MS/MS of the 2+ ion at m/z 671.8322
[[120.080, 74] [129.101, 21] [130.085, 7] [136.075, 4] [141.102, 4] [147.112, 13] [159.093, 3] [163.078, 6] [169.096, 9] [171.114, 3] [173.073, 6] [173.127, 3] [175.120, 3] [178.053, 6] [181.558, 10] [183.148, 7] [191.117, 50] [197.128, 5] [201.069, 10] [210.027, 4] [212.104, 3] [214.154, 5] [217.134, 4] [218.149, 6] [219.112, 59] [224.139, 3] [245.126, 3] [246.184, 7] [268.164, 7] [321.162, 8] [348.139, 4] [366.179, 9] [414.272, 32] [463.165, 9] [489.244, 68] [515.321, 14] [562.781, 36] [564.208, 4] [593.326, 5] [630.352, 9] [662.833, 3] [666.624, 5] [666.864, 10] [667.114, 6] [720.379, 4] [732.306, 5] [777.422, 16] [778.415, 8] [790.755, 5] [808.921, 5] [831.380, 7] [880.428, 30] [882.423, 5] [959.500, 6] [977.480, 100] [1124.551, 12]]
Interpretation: AFFPCFDTPAVK (confidence 99%)
Molecular formula: C65H91N13O16S | Monoisotopic mass: 1341.6427 Da | Share of listed intensity explained: 78% | Taxon: Homo sapiens | Measured neutral mass: 1341.650 Da | Residues whose order the peaks leave open: A1-F2, P9-A10
Fragment annotation: 120.08 immonium F, 129.10 y1-18, 130.09 y1-17, 141.10 int(PA-28), 147.11 y1, 169.10 int(PA), 171.11 int(AV), 191.12 a2, 201.07 int(PC), 219.11 b2, 246.18 y2, 348.14 int(FPC), 366.18 b3, 414.27 y4, 463.17 int(PCFD), 489.24 y9^2, 515.32 y5, 562.78 y10^2, 630.35 y6, 662.83 precursor-18^2, 777.42 y7, 880.43 y8, 977.48 y9, 1124.55 y10

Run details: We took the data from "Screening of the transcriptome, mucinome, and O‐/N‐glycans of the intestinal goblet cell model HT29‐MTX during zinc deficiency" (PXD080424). Sample origin: Homo sapiens. Cleavage enzyme: trypsin. Peptides were fragmented with HCD and the spectra were recorded on Orbitrap Eclipse.